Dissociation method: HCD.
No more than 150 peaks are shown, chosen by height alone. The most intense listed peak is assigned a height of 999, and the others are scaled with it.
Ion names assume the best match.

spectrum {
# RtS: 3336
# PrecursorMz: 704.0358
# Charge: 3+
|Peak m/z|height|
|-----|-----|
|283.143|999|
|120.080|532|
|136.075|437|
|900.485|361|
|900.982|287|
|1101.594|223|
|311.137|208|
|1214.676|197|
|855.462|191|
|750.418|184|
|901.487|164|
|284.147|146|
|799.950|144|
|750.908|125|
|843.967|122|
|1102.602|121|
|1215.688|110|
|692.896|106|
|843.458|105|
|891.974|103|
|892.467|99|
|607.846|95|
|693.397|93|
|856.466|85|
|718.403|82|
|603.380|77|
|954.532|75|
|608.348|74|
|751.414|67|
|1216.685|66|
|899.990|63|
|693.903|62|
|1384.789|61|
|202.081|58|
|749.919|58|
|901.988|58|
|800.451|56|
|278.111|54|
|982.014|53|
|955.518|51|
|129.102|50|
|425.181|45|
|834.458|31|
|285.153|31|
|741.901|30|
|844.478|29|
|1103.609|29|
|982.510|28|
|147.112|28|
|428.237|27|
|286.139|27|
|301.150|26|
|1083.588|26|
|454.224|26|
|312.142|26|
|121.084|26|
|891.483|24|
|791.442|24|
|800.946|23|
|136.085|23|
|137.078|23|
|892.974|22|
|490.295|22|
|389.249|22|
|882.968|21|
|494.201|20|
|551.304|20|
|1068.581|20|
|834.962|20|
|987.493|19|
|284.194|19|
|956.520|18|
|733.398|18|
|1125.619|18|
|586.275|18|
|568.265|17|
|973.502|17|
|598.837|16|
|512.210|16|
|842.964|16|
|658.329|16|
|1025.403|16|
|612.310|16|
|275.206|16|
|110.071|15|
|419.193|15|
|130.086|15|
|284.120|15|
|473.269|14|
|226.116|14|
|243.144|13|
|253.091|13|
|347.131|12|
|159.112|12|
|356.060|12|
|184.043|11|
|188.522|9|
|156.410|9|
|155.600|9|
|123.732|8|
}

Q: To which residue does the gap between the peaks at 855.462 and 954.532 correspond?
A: It works out to 99.070, which fits valine (V) (residue mass 99.068).

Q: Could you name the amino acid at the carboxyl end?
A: Lysine [K].

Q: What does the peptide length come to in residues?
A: Residue count: 18.

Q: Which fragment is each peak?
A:
mz,ion
110.071,imm. H
120.080,imm. F
121.084,imm. F iso1
129.102,y1-H2O
130.086,y1-NH3
136.075,imm. Y
137.078,imm. Y iso1
147.112,y1
202.081,NS internal
243.144,NK internal
253.091,HD internal
275.206,y2
278.111,YN internal
283.143,a2
284.147,a2 iso1
284.194,GII internal
285.153,a2 iso2
286.139,N[Deamidated]GI internal
301.150,NSV internal
311.137,b2
312.142,b2 iso1
389.249,y3
425.181,b3
428.237,y7++
473.269,y4-NH3
490.295,y4
494.201,b4-H2O
512.210,b4
551.304,y9++
598.837,y10-H2O++
603.380,y5
607.846,y10++
608.348,y10++ iso1
692.896,y12++
693.397,y12++ iso1
693.903,y12++ iso2
718.403,y6
741.901,y13-NH3++
750.418,y13++
791.442,y14-NH3++
799.950,y14++
800.451,y14++ iso1
800.946,y14++ iso2
834.458,y15-H2O++
834.962,y15-H2O++ iso1
843.458,y15++
843.967,y15++ iso1
855.462,y7
856.466,y7 iso1
891.483,y16-H2O++
891.974,y16-NH3++
900.485,y16++
900.982,y16++ iso1
901.487,y16++ iso2
901.988,y16++ iso3
954.532,y8
973.502,b17-H2O++
982.014,y17++
982.510,y17++ iso1
1083.588,y9-H2O
1101.594,y9
1102.602,y9 iso1
1103.609,y9 iso2
1214.676,y10
1215.688,y10 iso1
1216.685,y10 iso2
1384.789,y12

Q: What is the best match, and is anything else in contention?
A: FYNSVN[Deamidated]GIIFVHDLTNKK - very strong

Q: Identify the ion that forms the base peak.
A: m/z: 283.143 | Ion: a2 | Description: the first 2 residues (FY), charge 1+, minus CO

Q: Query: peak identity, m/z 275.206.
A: Ion: y2. m/z: 275.206. Corresponds to the last 2 residues (KK), charge 1+.

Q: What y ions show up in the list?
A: y1, y2, y3, y4, y5, y6, y7, y8, y9, y10, y12, y13, y14, y15, y16 and y17.